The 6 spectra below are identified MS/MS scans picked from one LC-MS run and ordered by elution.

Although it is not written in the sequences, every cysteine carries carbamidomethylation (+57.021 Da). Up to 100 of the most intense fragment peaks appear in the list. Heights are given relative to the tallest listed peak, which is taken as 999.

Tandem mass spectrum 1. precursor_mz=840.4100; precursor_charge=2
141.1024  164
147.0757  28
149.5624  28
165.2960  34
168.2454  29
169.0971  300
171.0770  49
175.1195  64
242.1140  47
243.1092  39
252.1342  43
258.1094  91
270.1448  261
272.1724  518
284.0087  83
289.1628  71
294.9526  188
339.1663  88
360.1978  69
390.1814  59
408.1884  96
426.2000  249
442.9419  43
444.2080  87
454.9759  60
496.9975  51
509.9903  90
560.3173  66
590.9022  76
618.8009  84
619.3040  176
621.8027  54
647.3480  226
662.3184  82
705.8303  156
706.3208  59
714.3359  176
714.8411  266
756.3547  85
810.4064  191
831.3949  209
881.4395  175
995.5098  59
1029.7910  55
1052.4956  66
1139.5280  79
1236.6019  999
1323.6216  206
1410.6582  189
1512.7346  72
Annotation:
- 141.1024: a2
- 169.0971: b2
- 175.1195: y1
- 242.1140: PSG internal
- 243.1092: GNA internal
- 252.1342: b3-H2O
- 270.1448: b3
- 289.1628: y2
- 339.1663: b4-H2O
- 360.1978: y3
- 426.2000: b5-H2O
- 444.2080: b5
- 560.3173: y5
- 618.8009: y12^2
- 647.3480: y6
- 662.3184: y13^2
- 705.8303: y14^2
- 756.3547: y15^2
- 810.4064: y7
- 831.3949: precursor-H2O^2
- 881.4395: y8
- 995.5098: y9
- 1052.4956: y10
- 1139.5280: y11
- 1236.6019: y12
- 1323.6216: y13
- 1410.6582: y14
Rank 1: PATSSPSGNAYSSLANR (confidence 99%)

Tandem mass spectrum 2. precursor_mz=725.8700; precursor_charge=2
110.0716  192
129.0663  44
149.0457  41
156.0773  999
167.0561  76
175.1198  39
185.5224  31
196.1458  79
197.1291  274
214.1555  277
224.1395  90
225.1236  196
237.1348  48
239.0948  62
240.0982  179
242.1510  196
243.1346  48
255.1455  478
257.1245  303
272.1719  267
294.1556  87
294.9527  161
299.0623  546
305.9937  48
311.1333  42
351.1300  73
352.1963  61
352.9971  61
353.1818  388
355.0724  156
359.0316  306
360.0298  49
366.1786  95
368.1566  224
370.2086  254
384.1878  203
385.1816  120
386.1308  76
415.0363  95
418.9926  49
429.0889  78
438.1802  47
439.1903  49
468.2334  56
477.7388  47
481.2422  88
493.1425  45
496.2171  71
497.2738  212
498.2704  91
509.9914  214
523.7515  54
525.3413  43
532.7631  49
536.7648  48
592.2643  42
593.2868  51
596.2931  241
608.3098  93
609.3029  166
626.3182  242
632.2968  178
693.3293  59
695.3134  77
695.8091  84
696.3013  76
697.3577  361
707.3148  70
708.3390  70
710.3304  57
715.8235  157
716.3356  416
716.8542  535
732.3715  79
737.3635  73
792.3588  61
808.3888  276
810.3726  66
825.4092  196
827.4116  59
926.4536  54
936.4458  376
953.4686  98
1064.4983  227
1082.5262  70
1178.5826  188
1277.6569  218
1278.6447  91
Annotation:
- 110.0716: Imm-H
- 156.0773: y1
- 214.1555: a2
- 224.1395: b2-H2O
- 225.1236: b2-NH3
- 237.1348: y2-H2O
- 242.1510: b2
- 243.1346: EL internal
- 255.1455: y2
- 257.1245: QQ internal
- 352.1963: b3-H2O
- 353.1818: b3-NH3
- 366.1786: y3-H2O
- 370.2086: b3
- 384.1878: y3
- 385.1816: QQQ internal
- 468.2334: y8-H2O^2
- 481.2422: b4-NH3
- 497.2738: y4
- 498.2704: b4
- 532.7631: y9-NH3^2
- 596.2931: y10-H2O^2
- 608.3098: b5-H2O
- 609.3029: b5-NH3
- 626.3182: b5
- 697.3577: y6
- 716.8542: precursor-H2O^2
- 737.3635: b6-NH3
- 808.3888: b7-NH3
- 825.4092: b7
- 936.4458: b8-H2O
- 953.4686: y8
- 1064.4983: y9-NH3
- 1178.5826: b10-H2O
- 1277.6569: b11-H2O
- 1278.6447: b11-NH3
Rank 1: QLQQQQAELEVH (confidence 99%)

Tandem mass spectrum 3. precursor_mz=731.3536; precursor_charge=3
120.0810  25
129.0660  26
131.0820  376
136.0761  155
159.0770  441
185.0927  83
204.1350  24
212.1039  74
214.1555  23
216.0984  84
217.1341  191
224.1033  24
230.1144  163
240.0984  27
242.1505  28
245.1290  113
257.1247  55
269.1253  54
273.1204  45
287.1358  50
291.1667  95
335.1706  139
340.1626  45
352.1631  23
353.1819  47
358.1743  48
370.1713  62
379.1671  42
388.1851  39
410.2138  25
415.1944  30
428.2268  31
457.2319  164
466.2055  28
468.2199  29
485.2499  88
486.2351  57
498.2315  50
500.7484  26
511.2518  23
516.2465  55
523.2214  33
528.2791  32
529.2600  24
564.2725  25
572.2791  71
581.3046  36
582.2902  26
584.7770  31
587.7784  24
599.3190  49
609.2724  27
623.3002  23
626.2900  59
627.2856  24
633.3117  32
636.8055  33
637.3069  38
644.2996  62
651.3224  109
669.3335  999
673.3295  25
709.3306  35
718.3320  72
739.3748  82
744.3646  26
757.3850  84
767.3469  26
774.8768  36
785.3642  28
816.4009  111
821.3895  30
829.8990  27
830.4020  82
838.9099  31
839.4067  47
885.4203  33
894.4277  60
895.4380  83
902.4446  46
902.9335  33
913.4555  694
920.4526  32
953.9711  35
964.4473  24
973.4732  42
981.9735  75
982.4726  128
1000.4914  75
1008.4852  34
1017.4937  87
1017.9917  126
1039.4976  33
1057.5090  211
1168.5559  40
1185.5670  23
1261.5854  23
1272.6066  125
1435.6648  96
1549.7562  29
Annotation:
- 120.0810: Imm-F
- 129.0660: AG internal
- 131.0820: a2
- 136.0761: Imm-Y
- 159.0770: b2
- 185.0927: SP internal
- 204.1350: y2
- 212.1039: b3-H2O
- 214.1555: QI-CO internal
- 216.0984: SQ internal
- 217.1341: PF-CO internal
- 230.1144: b3
- 242.1505: QI internal
- 245.1290: PF internal
- 257.1247: QQ internal
- 269.1253: b4-H2O
- 273.1204: SQG internal
- 287.1358: b4
- 291.1667: y3
- 335.1706: y7^2
- 340.1626: TQQ-H2O internal
- 358.1743: TQQ internal
- 370.1713: b5-H2O
- 388.1851: b5
- 410.2138: y4-H2O
- 415.1944: GTQQ internal
- 428.2268: y4
- 457.2319: y9^2
- 466.2055: PSGHS internal
- 468.2199: y5-NH3
- 485.2499: y5
- 486.2351: PFPSG internal
- 498.2315: b6-H2O
- 500.7484: y10^2
- 516.2465: b6
- 529.2600: y11^2
- 572.2791: y6
- 584.7770: y12-NH3^2
- 623.3002: PFPSGH internal
- 626.2900: b7-H2O
- 636.8055: y13^2
- 637.3069: y13^2 isotope
- 644.2996: b7
- 651.3224: y7-H2O
- 669.3335: y7
- 709.3306: y14-H2O^2
- 718.3320: y14^2
- 739.3748: b8-H2O
- 757.3850: b8
- 774.8768: y15^2
- 816.4009: y8
- 829.8990: y16-H2O^2
- 830.4020: y16-NH3^2
- 838.9099: y16^2
- 839.4067: y16^2 isotope
- 894.4277: y17-NH3^2
- 895.4380: y9-H2O
- 902.4446: b9-H2O
- 902.9335: y17^2
- 913.4555: y9
- 920.4526: b9
- 973.4732: y19-NH3^2
- 981.9735: y19^2
- 982.4726: y10-H2O
- 1000.4914: y10
- 1008.4852: y20-H2O^2
- 1017.4937: y20^2
- 1017.9917: y20^2 isotope
- 1039.4976: y11-H2O
- 1057.5090: y11
- 1168.5559: y12-NH3
- 1185.5670: y12
- 1261.5854: b13-H2O
- 1272.6066: y13
- 1435.6648: y14
Rank 1: SAAGTQQIYSQGSPFPSGHSGK (confidence 99%)

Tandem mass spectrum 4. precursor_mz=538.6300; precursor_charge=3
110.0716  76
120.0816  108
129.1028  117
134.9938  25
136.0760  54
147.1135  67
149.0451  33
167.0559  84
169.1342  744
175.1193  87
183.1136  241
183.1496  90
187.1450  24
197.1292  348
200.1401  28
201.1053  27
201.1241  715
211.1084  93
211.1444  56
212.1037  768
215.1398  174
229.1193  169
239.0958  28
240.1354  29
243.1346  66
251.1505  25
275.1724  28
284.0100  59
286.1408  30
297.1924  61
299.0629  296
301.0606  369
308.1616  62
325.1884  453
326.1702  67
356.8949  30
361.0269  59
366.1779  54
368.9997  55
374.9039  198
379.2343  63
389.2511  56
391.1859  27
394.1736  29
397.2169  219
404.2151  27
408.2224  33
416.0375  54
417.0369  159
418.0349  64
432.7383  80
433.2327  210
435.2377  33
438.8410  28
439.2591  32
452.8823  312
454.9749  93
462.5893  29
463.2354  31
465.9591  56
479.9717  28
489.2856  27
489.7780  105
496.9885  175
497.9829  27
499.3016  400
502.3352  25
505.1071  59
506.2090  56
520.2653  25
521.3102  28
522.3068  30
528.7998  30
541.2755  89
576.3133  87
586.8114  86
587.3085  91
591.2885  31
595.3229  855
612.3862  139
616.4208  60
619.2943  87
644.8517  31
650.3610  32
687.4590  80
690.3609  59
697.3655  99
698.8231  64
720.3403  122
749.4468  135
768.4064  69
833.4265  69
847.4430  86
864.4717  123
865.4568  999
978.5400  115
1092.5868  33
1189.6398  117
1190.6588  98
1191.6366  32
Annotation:
- 110.0716: Imm-H
- 129.1028: y1-H2O
- 147.1135: y1
- 201.1241: a2
- 211.1084: b2-H2O
- 229.1193: b2
- 275.1724: y3
- 308.1616: b3-H2O
- 325.1884: PNL internal
- 326.1702: b3
- 366.1779: VHE internal
- 404.2151: y4
- 433.2327: y9^2
- 462.5893: y14^3
- 489.7780: y10^2
- 521.3102: PVPNL internal
- 541.2755: y5
- 586.8114: y12-NH3^2
- 587.3085: y12-NH3^2 isotope
- 591.2885: PAGVHE internal
- 595.3229: y12^2
- 644.8517: y13^2
- 697.3655: y7
- 768.4064: y8
- 847.4430: y9-H2O
- 865.4568: y9
- 978.5400: y10
- 1092.5868: y11
- 1189.6398: y12
Rank 1: Q(deam)VPVPNLPAGVHEAGK (confidence 99%)
Likely co-fragmented peptide: PLDHLPLNR, charge 2, m/z 537.81; its peaks: y1 175.1193, b2 211.1444, b4 463.2354, y4 499.3016, b5 576.3133, y5 612.3862, y6 749.4468, y7 864.4717

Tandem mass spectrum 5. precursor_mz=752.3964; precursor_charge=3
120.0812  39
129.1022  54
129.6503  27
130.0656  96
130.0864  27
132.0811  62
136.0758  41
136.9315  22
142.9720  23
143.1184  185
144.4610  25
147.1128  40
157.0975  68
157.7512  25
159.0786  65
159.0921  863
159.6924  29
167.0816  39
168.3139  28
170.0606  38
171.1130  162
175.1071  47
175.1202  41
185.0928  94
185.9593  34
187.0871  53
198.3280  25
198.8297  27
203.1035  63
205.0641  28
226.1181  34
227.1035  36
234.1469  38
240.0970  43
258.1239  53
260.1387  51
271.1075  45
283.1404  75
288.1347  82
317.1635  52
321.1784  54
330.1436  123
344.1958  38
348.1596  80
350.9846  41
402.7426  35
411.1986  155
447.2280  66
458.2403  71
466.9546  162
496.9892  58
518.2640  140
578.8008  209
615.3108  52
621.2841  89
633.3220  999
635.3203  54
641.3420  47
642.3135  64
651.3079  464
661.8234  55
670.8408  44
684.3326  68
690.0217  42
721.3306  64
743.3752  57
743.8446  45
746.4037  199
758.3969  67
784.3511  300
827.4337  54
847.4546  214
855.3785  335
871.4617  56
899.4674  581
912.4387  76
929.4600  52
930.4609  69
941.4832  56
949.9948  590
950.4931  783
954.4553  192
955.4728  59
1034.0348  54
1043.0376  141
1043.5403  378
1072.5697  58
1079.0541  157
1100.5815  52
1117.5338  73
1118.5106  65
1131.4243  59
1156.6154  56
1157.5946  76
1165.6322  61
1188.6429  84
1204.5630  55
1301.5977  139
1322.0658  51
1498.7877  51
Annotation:
- 120.0812: Imm-F
- 129.1022: y1-H2O
- 130.0864: y1-NH3
- 143.1184: a2
- 147.1128: y1
- 157.0975: PS-CO internal
- 159.0786: TG internal
- 159.0921: Imm-W
- 167.0816: PS-H2O internal
- 171.1130: b2
- 185.0928: PS internal
- 234.1469: y2
- 258.1239: AW internal
- 260.1387: WT-CO internal
- 283.1404: PGQ internal
- 288.1347: WT internal
- 317.1635: y6^2
- 321.1784: y3
- 411.1986: PGQQ internal
- 458.2403: b4
- 518.2640: y5-H2O
- 578.8008: y11^2
- 615.3108: y6-H2O
- 633.3220: y6
- 746.4037: y7
- 758.3969: b7
- 827.4337: y15^2
- 899.4674: y17^2
- 941.4832: y18-NH3^2
- 949.9948: y18^2
- 950.4931: y18^2 isotope
- 1034.0348: y19-H2O^2
- 1043.0376: y19^2
- 1156.6154: y11
Rank 1: VAWTGSRPPFPGQQIPSQSSK (confidence 99%)

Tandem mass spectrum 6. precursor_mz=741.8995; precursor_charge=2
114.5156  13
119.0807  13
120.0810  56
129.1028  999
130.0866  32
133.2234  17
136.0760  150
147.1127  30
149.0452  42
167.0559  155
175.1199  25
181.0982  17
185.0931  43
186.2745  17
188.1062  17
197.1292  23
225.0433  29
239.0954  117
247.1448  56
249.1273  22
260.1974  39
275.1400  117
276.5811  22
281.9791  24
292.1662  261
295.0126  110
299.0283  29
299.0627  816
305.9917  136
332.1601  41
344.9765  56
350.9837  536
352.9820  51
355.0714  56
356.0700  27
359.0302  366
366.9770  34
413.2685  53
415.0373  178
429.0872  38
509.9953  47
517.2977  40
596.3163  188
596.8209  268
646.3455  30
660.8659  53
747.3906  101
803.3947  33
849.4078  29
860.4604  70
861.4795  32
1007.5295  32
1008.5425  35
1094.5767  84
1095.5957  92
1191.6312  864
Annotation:
- 120.0810: Imm-F
- 129.1028: y1-H2O
- 130.0866: y1-NH3
- 136.0760: Imm-Y
- 147.1127: y1
- 260.1974: y2
- 275.1400: b2-NH3
- 292.1662: b2
- 332.1601: PSF internal
- 517.2977: y4
- 596.3163: y10^2
- 596.8209: y10^2 isotope
- 646.3455: y5
- 747.3906: y6
- 860.4604: y7
- 1007.5295: y8
- 1094.5767: y9
- 1191.6312: y10
Rank 1: YKPSFLTEQELK (confidence 99%)

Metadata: Species: Homo sapiens. Peptide fragmentation: HCD.